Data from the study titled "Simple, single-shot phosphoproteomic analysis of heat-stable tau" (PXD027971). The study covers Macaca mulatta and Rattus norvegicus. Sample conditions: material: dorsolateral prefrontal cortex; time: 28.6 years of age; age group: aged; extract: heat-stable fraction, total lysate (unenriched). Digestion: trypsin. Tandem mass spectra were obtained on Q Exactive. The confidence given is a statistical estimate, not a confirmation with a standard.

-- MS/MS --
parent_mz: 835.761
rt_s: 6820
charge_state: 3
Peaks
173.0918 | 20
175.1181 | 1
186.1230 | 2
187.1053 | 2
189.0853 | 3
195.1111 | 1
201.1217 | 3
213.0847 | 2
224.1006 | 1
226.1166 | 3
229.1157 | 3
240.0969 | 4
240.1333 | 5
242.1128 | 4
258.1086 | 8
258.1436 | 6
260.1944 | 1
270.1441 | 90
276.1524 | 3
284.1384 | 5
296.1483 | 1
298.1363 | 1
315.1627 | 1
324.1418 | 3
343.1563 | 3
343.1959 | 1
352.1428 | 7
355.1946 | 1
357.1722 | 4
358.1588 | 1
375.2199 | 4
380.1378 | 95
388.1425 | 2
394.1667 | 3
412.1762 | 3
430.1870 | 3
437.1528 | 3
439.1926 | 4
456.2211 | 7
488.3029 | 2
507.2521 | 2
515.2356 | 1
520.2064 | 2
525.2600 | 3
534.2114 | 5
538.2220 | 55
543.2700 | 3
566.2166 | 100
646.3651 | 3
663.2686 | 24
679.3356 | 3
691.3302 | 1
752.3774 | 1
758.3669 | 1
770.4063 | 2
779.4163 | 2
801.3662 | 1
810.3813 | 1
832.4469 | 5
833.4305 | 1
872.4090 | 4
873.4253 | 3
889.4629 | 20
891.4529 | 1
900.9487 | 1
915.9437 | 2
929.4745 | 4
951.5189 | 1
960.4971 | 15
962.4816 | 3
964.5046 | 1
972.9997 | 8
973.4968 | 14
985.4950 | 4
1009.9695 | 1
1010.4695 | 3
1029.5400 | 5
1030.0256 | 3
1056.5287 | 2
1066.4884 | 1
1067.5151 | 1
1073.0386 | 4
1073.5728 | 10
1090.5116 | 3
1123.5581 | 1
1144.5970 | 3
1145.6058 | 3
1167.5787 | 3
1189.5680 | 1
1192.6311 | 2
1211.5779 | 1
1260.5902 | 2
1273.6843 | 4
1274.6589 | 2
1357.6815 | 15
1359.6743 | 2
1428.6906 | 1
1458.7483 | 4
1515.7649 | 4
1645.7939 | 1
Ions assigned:
276.1524	y2
375.2199	y3
488.3029	y4
646.3651	y6
832.4469	y8
889.4629	y9
960.4971	y10
1073.5728	y11
1144.5970	y12
1273.6843	y13
1458.7483	y15
779.4163	y16^2
900.9487	y19^2
929.4745	y20^2
972.9997	y21^2
1029.5400	y22^2
1073.0386	y23^2
1123.5581	y24^2
173.0918	b2
258.1436	y2-H2O
1056.5287	y11-NH3
770.4063	y16-H2O^2
242.1128	b3-H2O
343.1563	b4-H2O
430.1870	b5-H2O
543.2700	b6-H2O
758.3669	b9-H2O
973.4968	y21^2 13C
1145.6058	y12 13C
Peptide call: ATSTSISGAGDVGKEALAGGEASLVEK
Confidence: very strong
Modified residues: none
Molecular formula: C104H177N29O42
Bond coverage: 19 of 26